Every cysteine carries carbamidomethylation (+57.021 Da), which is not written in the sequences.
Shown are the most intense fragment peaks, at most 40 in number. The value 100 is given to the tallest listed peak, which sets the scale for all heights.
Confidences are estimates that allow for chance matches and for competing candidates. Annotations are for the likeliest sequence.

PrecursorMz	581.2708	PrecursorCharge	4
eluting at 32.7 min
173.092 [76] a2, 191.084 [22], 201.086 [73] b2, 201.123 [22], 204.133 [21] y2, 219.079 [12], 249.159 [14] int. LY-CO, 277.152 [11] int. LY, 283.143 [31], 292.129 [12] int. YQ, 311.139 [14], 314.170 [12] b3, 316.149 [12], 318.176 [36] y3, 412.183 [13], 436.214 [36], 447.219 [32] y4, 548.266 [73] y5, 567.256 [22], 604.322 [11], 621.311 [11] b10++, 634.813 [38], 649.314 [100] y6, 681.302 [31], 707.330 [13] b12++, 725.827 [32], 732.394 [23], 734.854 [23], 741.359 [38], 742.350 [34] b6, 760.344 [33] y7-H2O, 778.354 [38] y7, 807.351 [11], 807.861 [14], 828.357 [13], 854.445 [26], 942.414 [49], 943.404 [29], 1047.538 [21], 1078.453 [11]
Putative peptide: AELYQHLKEEN(deam)GMETTENGK (98%)
Molecular formula: C97H152N26O38S; Calculated mass: 2321.0482 Da; Precursor mass error: +2.6 ppm; Taxon: Homo sapiens

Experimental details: The sample was taken from Homo sapiens. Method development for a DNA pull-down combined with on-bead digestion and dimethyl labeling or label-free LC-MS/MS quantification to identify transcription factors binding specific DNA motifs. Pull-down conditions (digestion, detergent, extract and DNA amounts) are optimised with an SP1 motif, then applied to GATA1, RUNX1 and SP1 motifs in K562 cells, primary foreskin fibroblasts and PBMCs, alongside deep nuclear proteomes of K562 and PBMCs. Experimental condition: strain: K562; treatment: none (nuclear proteome); extract: nuclear extract, FASP digest; method: label-free, SAX fractionation; fraction: SAX pH 4. Proteolysis: trypsin. Note that fragmentation was by HCD.